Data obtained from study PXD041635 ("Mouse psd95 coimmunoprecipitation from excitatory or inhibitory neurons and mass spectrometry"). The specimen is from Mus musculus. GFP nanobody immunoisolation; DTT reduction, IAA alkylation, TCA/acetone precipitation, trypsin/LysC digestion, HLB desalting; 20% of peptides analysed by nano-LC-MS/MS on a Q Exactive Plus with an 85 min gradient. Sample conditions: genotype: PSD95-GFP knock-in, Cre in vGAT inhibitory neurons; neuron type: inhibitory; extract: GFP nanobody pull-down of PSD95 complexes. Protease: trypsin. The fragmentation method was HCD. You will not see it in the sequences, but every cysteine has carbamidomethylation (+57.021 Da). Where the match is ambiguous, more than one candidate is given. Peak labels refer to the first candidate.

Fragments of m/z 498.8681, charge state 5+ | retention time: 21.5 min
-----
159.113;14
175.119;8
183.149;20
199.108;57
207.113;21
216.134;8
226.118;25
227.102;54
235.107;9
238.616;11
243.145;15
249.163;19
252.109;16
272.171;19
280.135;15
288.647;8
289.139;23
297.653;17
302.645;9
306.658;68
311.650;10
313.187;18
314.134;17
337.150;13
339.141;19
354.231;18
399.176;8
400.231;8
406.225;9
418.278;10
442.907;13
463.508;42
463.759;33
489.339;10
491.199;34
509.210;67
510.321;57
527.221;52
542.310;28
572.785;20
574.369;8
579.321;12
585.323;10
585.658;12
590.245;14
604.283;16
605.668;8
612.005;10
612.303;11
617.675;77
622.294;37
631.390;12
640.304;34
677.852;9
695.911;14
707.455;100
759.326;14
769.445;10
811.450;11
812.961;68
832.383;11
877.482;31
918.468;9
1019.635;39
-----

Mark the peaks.
y1 at 175.119, y2 at 272.171, y4^2 at 249.163, y6 at 707.455, y6^2 at 354.231, y7^2 at 418.278, y9 at 1019.635, y9^2 at 510.321, y10^2 at 574.369, y11^2 at 631.390, y12^2 at 695.911, y13^2 at 769.445, y14^2 at 812.961, y14^3 at 542.310, y15^2 at 877.482, y15^3 at 585.323, y16^3 at 617.675, b3 at 252.109, b4 at 339.141, b6 at 527.221, b7 at 640.304, b6-H2O at 509.210, b7-H2O at 622.294, b7-H2O^2 at 311.650, PE-CO internal at 199.108, SF-CO internal at 207.113, SK internal at 216.134, PE internal at 227.102, SF internal at 235.107, NK internal at 243.145, KPS internal at 313.187, PES internal at 314.134, PESFE internal at 590.245, y15^3 M+1 at 585.658

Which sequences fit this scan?
GGHSSTLPESFENKPSKPIPKPR
Certainty: very strong

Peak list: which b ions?
b3, b4, b6 and b7.

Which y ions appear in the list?
y1, y2, y4, y6, y7, y9, y10, y11, y12, y13, y14, y15 and y16.

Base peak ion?
m/z: 707.455 | Ion: y6 | Description: the last 6 residues (PIPKPR), charge 1+